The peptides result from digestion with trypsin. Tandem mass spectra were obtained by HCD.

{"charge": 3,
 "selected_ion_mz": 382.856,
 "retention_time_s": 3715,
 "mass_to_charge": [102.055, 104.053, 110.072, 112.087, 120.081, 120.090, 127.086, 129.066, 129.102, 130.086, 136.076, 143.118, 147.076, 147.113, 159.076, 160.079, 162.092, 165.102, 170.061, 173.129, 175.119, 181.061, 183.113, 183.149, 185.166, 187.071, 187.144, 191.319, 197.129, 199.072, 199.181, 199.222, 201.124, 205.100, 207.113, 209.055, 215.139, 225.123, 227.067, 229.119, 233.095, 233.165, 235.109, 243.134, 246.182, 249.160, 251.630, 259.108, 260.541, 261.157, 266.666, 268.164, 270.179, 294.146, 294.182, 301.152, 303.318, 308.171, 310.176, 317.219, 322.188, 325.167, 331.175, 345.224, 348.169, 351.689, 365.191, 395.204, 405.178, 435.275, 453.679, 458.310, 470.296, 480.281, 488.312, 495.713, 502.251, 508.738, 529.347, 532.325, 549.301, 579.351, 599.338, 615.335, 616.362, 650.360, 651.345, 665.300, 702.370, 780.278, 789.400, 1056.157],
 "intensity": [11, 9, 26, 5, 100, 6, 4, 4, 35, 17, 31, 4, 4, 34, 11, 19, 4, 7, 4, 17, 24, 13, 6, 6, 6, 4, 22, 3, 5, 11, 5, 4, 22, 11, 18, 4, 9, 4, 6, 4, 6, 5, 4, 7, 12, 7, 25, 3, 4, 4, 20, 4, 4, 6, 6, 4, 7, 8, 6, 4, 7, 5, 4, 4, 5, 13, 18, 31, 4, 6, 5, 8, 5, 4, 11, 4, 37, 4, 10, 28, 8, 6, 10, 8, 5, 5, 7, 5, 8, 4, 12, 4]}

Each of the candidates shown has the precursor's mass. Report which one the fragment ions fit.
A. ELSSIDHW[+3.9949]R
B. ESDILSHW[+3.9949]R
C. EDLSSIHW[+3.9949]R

Candidate C.

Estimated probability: 0.90
Fragment assignments: a1 at 102.06 | immonium H at 110.07 | immonium R-17 at 112.09 | y1 at 175.12 | b2-18 at 227.07 | y3(2+) at 251.63 | y4(2+) at 308.17 | y2-17 at 348.17 | y5(2+) at 351.69 | y2 at 365.19 | y6(2+) at 395.20 | y3 at 502.25 | y4 at 615.34 | y5 at 702.37 | y6 at 789.40